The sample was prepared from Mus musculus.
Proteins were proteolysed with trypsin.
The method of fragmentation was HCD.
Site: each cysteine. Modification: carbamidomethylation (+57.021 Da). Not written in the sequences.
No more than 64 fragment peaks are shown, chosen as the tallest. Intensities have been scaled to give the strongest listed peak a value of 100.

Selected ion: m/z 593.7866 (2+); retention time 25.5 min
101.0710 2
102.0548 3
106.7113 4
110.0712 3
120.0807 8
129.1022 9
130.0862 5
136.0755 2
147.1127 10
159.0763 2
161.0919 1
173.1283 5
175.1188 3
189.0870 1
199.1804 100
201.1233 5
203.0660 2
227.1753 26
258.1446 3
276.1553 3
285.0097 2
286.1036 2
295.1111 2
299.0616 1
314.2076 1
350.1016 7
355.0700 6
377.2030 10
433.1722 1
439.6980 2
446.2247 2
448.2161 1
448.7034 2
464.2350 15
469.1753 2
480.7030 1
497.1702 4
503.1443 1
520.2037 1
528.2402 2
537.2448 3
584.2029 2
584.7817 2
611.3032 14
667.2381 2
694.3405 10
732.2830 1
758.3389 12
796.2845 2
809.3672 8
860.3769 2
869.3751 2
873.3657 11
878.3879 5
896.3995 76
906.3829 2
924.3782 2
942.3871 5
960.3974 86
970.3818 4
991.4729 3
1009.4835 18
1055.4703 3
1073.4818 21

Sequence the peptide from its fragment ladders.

The neutral mass is 1185.559 Da for the 2+ precursor at m/z 593.7866.

Starting from water plus a proton (19.018), the y series reads from the C-terminus:
y1 147.1127: +128.0949 = K
y2 276.1553: +129.0426 = E
y3 377.2030: +101.0477 = T
y4 464.2350: +87.0320 = S
y5 611.3032: +147.0682 = F
y6 758.3389: +147.0357 = M(+15.99)
y7 873.3657: +115.0268 = D
y8 960.3974: +87.0317 = S
y9 1073.4818: +113.0844 = L/I
Subtract the last y ion from the whole peptide (MH+): 113.08 = L/I

b series, reading in from the N-terminus, initial value a proton (1.007):
b2 227.1753: +226.1680 = perhaps L/I + L/I
b3 314.2076: +87.0323 = S

ILSDM(ox)FSTEK, calculated mass 1185.559 Da, is the peptide that was matched. Note that the steps do not separate L from I.

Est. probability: 0.99
Fragment matches: 102.0548 -> E immonium; 120.0807 -> F immonium; 129.1022 -> y1-H2O; 130.0862 -> y1-NH3; 147.1127 -> y1; 161.0919 -> ST-CO internal; 173.1283 -> LS-CO internal; 189.0870 -> ST internal; 199.1804 -> a2; 201.1233 -> LS internal; 203.0660 -> SD internal; 227.1753 -> b2; 258.1446 -> y2-H2O; 276.1553 -> y2; 295.1111 -> M(ox)F internal; 314.2076 -> b3; 350.1016 -> SDM(ox) internal; 377.2030 -> y3; 446.2247 -> y4-H2O; 448.7034 -> y8-CH4SO 2+; 464.2350 -> y4; 480.7030 -> y8 2+; 497.1702 -> SDM(ox)F internal; 528.2402 -> y9-H2O 2+; 537.2448 -> y9 2+; 584.7817 -> prec-H2O 2+; 611.3032 -> y5; 694.3405 -> y6-CH4SO; 758.3389 -> y6; 809.3672 -> y7-CH4SO; 873.3657 -> y7; 896.3995 -> y8-CH4SO; 942.3871 -> y8-H2O; 960.3974 -> y8; 1009.4835 -> y9-CH4SO; 1055.4703 -> y9-H2O; 1073.4818 -> y9